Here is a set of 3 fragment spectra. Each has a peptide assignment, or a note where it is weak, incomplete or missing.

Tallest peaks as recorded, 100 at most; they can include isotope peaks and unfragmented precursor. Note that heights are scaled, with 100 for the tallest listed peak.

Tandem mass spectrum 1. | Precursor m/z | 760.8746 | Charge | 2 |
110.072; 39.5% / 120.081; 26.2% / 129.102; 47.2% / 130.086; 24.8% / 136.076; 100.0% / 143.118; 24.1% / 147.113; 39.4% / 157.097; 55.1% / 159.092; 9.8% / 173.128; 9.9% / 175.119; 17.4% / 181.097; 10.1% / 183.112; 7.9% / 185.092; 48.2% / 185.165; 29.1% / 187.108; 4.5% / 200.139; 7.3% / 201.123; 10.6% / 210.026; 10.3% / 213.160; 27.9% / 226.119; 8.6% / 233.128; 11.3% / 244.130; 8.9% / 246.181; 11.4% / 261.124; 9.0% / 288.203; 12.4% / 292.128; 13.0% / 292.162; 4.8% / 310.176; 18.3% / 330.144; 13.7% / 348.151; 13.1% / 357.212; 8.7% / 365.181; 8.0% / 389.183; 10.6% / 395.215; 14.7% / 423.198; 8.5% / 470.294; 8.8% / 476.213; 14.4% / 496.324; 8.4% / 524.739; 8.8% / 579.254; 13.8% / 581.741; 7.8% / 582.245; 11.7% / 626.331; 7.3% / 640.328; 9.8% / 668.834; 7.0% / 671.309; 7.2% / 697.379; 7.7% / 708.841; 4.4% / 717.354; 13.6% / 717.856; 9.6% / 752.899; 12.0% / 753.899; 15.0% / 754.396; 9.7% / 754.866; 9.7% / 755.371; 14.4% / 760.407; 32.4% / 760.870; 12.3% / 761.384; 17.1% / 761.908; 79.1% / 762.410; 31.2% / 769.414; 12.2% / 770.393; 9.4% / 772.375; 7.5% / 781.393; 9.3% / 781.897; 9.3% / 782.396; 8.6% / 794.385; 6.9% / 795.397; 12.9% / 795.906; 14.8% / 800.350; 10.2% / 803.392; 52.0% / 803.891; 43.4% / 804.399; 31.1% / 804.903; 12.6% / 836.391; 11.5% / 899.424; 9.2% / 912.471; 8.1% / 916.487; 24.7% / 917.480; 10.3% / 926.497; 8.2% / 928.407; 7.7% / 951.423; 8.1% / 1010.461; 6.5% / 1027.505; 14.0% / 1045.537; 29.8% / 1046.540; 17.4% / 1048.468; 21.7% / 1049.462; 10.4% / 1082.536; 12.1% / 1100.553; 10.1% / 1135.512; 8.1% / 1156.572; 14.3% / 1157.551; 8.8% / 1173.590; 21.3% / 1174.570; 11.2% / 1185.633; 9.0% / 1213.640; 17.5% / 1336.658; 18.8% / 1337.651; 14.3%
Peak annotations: y1 = 147.113, y2 = 246.181, y4 = 496.324, y6 = 769.414, y7 = 916.487, y8 = 1045.537, y9 = 1173.590, y10 = 1336.658, y10++ = 668.834, y11++ = 717.354, b2 = 185.092, b3 = 348.151, b4 = 476.213, b9++ = 581.741, y1-H2O = 129.102, y1-NH3 = 130.086, y9-NH3 = 1156.572, y11-NH3++ = 708.841, b3-H2O = 330.144, a2 = 157.097, prec++ = 760.870, int. LV-CO = 185.165, int. LV = 213.160, int. PY-CO = 233.128, int. PY = 261.124, int. YQ = 292.128, int. PYQ = 389.183, int. D(cam)HL = 423.198, immonium H = 110.072, immonium F = 120.081, immonium Y = 136.076, y11++ iso1 = 717.856, y8 iso1 = 1046.540, y10 iso1 = 1337.651
Leading candidate: SPYQEFTD(cam)HLVK
Confidence: medium
Precursor neutral mass: 1519.735 Da

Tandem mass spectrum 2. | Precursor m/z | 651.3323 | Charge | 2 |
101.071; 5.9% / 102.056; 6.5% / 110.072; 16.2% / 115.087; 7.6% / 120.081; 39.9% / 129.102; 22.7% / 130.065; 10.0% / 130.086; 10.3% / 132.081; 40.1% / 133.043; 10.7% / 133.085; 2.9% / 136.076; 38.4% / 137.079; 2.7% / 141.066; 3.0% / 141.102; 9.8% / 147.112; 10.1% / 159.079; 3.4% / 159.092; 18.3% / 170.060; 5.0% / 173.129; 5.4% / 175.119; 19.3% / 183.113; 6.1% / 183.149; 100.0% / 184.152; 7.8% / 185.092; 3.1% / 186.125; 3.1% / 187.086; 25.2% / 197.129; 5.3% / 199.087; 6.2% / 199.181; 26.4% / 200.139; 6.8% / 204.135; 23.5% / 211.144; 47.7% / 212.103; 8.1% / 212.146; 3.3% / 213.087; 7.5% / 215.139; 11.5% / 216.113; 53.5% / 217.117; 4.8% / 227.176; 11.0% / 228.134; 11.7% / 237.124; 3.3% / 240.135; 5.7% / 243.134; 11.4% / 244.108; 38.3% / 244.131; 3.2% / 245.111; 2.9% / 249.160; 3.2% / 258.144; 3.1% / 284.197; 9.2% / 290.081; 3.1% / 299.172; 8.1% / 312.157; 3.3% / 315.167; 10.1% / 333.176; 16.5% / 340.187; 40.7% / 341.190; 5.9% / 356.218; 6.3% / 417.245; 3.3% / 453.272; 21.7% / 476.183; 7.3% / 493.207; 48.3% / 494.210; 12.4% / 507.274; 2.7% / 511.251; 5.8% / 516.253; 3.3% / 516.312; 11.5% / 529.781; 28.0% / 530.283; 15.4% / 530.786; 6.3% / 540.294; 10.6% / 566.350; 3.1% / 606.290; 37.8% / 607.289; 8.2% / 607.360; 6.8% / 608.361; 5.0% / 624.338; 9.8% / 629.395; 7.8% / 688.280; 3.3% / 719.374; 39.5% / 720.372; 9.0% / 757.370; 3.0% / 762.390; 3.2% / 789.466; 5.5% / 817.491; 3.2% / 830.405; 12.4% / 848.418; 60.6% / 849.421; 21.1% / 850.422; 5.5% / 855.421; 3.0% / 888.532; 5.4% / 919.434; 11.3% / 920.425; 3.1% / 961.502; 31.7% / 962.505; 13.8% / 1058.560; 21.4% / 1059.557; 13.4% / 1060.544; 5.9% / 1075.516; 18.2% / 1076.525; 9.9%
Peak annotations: y1 = 147.112, y2 = 333.176, y3 = 493.207, y4 = 606.290, y5 = 719.374, y6 = 848.418, y7 = 961.502, y8 = 1058.560, y8++ = 529.781, b2 = 244.108, y1-H2O = 129.102, y1-NH3 = 130.086, y2-H2O = 315.167, y3-NH3 = 476.183, y6-H2O = 830.405, a2 = 216.113, int. PLE = 340.187, int. LEL = 356.218, int. PLEL = 453.272, int. ELLC(cam) = 516.253, immonium E = 102.056, immonium C(cam) = 133.043, immonium W = 159.092, a2 iso1 = 217.117, b2 iso1 = 245.111, int. PLE iso1 = 341.190, y3 iso1 = 494.210, y8++ iso1 = 530.283, y8++ iso2 = 530.786, y4 iso1 = 607.289, y5 iso1 = 720.372, y6 iso1 = 849.421, y6 iso2 = 850.422, y7 iso1 = 962.505, y8 iso1 = 1059.557
Leading candidate: GWPLELLC(cam)E(cam)K
Confidence: medium
Precursor neutral mass: 1300.650 Da

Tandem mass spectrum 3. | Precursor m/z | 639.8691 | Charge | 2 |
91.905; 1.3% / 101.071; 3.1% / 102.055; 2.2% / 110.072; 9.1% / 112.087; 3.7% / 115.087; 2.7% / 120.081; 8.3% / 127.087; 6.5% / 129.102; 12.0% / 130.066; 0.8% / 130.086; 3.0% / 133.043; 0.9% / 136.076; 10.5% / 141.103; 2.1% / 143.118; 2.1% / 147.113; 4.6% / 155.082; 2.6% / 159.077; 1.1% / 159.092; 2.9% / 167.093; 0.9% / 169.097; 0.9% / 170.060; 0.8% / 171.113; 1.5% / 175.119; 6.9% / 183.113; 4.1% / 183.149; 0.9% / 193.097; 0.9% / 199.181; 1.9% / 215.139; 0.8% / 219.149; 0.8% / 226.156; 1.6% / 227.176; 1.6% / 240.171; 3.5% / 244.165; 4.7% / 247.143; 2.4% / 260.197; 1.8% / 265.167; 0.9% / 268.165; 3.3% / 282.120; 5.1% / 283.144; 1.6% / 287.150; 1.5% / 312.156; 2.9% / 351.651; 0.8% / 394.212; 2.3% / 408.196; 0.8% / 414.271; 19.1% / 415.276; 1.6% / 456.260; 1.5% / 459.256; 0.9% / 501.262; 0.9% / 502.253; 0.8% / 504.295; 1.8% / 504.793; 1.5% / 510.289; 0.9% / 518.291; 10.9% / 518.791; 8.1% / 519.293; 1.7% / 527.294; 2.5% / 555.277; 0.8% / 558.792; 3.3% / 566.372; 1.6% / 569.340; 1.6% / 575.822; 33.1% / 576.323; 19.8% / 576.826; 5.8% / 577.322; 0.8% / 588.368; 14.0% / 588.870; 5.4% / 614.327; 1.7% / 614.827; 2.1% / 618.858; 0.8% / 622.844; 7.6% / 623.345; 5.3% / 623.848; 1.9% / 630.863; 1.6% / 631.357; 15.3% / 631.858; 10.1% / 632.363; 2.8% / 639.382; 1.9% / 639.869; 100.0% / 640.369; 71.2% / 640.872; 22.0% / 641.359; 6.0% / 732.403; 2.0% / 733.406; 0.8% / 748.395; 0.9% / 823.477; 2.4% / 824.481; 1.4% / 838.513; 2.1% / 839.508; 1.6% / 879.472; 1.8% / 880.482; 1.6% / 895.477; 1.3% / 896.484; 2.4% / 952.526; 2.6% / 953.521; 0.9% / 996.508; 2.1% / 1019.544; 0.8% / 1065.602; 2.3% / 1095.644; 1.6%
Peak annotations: y1 = 147.113, y2 = 244.165, y6 = 823.477, y7 = 952.526, y8 = 1065.602, b3 = 456.260, b4 = 569.340, b5 = 732.403, b6 = 879.472, b7++ = 518.291, y1-H2O = 129.102, y1-NH3 = 130.086, y2-H2O = 226.156, prec-H2O++ = 630.863, prec-NH3++ = 631.357, prec++ = 639.869, immonium E = 102.055, immonium R-NH3 = 112.087, immonium F = 120.081, immonium Y = 136.076, b7++ iso1 = 518.791, b7++ iso2 = 519.293, prec-NH3++ iso1 = 631.858, prec-NH3++ iso2 = 632.363, prec++ iso1 = 640.369, prec++ iso2 = 640.872, b5 iso1 = 733.406, y6 iso1 = 824.481, b6 iso1 = 880.482, y7 iso1 = 953.521
Leading candidate: (cam)-RLELYFRPK
Confidence: medium
Precursor neutral mass: 1277.724 Da

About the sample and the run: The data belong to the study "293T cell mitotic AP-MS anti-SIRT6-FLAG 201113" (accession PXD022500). The biological source of the sample is Homo sapiens. The study asks how SIRT6 and the anaphase-promoting complex (APC/C) regulate each other during mitosis. HEK293T cells stably expressing FLAG-tagged SIRT6 or an empty vector were arrested in mitosis with paclitaxel, and anti-FLAG immunoprecipitates were analysed by affinity purification mass spectrometry to find SIRT6 interaction partners. Paclitaxel-arrested 293T cells lysed, anti-FLAG immunoprecipitation, SDS-PAGE, in-gel tryptic digestion; nano-LC C18 120 min gradient, Q Exactive HF-X DDA, ion trap CID MS/MS; Sequest HT/Proteome Discoverer and SAINT scoring. Experimental condition: strain: HEK293T; material: cells; treatment: paclitaxel (mitotic arrest); time: mitosis; medium: DMEM with 10% fetal bovine serum; extract: anti-FLAG immunoprecipitation, in-gel digest. Proteolytic enzyme: trypsin. Fragmentation method: HCD.